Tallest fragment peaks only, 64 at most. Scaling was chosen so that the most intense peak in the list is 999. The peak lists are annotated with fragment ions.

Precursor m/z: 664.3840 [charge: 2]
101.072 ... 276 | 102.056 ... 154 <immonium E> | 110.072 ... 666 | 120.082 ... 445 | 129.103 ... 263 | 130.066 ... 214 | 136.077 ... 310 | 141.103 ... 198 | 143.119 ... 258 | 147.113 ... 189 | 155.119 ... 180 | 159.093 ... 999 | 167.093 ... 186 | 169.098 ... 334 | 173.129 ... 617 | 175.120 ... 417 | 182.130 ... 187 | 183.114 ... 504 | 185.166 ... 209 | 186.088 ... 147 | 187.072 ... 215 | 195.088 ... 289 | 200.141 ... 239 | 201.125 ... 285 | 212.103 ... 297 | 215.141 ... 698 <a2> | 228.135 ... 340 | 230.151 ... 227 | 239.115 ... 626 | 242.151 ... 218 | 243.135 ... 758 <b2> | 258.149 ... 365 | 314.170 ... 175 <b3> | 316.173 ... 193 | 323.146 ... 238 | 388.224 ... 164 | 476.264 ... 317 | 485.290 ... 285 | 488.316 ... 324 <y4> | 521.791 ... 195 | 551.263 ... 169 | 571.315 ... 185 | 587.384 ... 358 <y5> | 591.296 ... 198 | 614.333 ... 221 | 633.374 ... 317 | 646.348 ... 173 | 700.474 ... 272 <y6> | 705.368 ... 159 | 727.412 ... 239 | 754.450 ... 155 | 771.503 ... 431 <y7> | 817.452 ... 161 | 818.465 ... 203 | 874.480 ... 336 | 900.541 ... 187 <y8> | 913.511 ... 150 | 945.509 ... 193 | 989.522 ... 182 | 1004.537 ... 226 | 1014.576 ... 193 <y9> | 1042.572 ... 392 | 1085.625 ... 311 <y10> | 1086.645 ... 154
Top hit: IEANEALVK(+28.03)ALE [85%]; another sequence or form [15%]
Mass error: +10.5 ppm
Species: Homo sapiens
Observed mass: 1326.753 Da

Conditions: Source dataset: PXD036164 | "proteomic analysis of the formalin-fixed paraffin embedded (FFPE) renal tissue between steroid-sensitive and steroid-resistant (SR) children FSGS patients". Species of origin: Homo sapiens. The sample: material: kidney biopsy, formalin-fixed paraffin-embedded; clinical group: focal segmental glomerulosclerosis (children). Proteins were cut into peptides with trypsin. The peptide ions were fragmented by HCD; the mass spectrometer was Q Exactive HF.